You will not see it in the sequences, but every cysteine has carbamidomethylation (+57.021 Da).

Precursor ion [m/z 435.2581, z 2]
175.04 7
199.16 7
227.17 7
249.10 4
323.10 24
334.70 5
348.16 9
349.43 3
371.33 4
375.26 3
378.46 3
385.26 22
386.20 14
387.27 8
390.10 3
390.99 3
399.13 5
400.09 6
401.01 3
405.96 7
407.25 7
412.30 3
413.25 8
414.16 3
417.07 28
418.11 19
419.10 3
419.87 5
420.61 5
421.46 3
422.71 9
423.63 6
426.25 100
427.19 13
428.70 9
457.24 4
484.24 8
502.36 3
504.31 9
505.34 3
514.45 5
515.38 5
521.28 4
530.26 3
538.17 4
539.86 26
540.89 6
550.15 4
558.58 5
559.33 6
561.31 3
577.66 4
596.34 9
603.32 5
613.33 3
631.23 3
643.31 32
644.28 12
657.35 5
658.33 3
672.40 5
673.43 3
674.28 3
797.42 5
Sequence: LLEEIPR, 45% / ILEELPR, 45%
These differ only by I and L, which have the same mass.
Neutral mass: 868.502 Da
Matched peaks for the first candidate:
mz,ion
175.04,y1
385.26,y3
643.31,y5
227.17,b2
199.16,a2
426.25,parent-H2O^2
644.28,y5 13C

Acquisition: Sample: Chlamydomonas reinhardtii. The sample was digested using trypsin. Fragmented by CID. Fragments were measured at unit resolution, so match them within 0.5 m/z.